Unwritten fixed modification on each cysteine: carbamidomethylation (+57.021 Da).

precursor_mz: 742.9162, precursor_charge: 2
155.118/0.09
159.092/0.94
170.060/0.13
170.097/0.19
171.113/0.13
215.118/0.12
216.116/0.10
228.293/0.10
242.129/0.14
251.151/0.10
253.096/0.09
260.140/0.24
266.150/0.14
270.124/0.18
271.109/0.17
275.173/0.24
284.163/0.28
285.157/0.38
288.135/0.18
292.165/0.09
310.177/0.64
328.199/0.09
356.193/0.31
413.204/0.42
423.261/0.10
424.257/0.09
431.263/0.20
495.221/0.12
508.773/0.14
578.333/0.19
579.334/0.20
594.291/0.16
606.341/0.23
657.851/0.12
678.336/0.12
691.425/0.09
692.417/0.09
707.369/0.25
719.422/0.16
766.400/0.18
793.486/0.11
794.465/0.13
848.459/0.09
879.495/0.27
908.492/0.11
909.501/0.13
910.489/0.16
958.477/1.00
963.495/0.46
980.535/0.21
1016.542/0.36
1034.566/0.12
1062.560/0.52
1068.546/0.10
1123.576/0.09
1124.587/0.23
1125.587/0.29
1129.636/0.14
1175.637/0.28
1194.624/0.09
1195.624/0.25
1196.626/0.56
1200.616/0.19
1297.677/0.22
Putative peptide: GLNALHLEDVIYK, probability 0.90
Modifications: none; Matched intensity: 37%; Bond coverage: 10 of 12; Species: Bombyx mori
Peaks accounted for:
| m/z | ion |
|---|---|
| 171.113 | b2 |
| 285.157 | b3 |
| 292.165 | y2-H2O |
| 310.177 | y2 |
| 328.199 | a4 |
| 356.193 | b4 |
| 423.261 | y3 |
| 495.221 | internal HLED |
| 508.773 | y8^2 |
| 606.341 | b6 |
| 657.851 | y11^2 |
| 691.425 | a7 |
| 719.422 | b7 |
| 766.400 | y6 |
| 848.459 | b8 |
| 879.495 | y7 |
| 963.495 | b9 |
| 1016.542 | y8 |
| 1034.566 | a10 |
| 1062.560 | b10 |
| 1129.636 | y9 |
| 1175.637 | b11 |
| 1297.677 | y11-NH3 |

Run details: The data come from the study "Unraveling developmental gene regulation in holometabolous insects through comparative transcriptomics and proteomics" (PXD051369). The sample analysed here came from Bombyx mori. Experimental condition: material: whole animal; time: pupa, day 3 post-pupation; stage: pupa. Protein digestion was performed with trypsin. Mass spectrometer: Orbitrap Exploris 480. Fragmentation method: HCD.